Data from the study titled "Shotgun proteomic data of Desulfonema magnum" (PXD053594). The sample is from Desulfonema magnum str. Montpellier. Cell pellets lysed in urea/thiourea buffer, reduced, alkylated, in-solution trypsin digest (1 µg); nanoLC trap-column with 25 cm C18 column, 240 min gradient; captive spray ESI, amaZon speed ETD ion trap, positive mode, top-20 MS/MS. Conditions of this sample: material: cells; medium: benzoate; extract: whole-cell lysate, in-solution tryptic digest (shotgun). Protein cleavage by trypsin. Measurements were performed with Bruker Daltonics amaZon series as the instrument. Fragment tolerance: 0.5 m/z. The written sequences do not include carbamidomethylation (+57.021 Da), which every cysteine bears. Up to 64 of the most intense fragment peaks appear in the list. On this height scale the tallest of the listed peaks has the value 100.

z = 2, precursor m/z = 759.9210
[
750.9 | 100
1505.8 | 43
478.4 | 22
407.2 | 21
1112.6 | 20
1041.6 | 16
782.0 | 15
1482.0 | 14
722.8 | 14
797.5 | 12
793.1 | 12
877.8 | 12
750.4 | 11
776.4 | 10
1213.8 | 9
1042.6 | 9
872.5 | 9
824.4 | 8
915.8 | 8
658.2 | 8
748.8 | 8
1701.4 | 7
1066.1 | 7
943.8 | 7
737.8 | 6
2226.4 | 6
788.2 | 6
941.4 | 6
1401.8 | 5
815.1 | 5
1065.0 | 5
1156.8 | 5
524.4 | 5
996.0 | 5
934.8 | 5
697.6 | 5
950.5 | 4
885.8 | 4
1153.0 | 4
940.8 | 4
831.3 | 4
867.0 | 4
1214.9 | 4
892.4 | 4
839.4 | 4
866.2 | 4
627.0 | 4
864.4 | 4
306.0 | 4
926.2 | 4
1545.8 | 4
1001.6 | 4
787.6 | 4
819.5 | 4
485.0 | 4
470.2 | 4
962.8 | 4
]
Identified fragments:
- y3, 407.2
- b4, 470.2
- y4, 478.4
- precursor-18^2+, 750.9
- b7-18, 797.5
- y7, 819.5
- y8, 950.5
- b9, 1041.6
- b9 isotope, 1042.6
- b10, 1112.6
- b11, 1213.8
- b11 isotope, 1214.9
Call: NLEIVMDLLATMR (confidence 98%)
Modifications: none | Elemental formula: C65H115N17O20S2 | Monoisotopic mass: 1517.7946 Da | Matched intensity: 41% | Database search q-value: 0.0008 | Order not shown by the fragments: N1-I4, D7-L9, M12-R13